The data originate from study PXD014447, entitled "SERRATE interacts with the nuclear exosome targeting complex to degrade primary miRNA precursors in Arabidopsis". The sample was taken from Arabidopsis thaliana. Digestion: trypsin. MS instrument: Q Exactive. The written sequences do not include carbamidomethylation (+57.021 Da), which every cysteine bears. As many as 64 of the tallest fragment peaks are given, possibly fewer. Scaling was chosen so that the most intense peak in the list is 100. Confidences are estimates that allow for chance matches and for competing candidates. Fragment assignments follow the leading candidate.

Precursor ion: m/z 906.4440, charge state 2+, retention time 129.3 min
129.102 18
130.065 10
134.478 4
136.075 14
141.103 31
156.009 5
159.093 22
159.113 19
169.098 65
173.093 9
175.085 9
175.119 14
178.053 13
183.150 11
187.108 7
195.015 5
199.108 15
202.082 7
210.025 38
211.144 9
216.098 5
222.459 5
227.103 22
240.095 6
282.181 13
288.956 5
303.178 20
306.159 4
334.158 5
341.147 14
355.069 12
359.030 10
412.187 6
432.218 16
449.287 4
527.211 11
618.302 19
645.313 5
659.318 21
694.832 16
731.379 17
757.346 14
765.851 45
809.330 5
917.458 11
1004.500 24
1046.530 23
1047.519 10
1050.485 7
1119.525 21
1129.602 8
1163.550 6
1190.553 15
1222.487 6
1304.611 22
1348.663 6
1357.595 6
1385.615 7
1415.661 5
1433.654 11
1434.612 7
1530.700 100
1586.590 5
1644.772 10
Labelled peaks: {"141.103": "a2", "159.093": "imm. W", "169.098": "b2", "175.119": "y1", "183.150": "int. PI-CO", "199.108": "int. PE-CO", "211.144": "int. PI", "227.103": "int. PE", "282.181": "b3", "303.178": "y2", "341.147": "int. PEN", "432.218": "y3", "527.211": "int. PENAD", "618.302": "y4", "731.379": "y5", "757.346": "y12-NH3++", "765.851": "y12++", "917.458": "y6", "1004.500": "y7", "1119.525": "y8", "1190.553": "y9", "1304.611": "y10", "1415.661": "y11-H2O", "1433.654": "y11", "1530.700": "y12"}
Top candidate: APIPENADSWLWEQR 99%
Molecular formula: C82H118N22O25
Bonds covered: 13 of 14
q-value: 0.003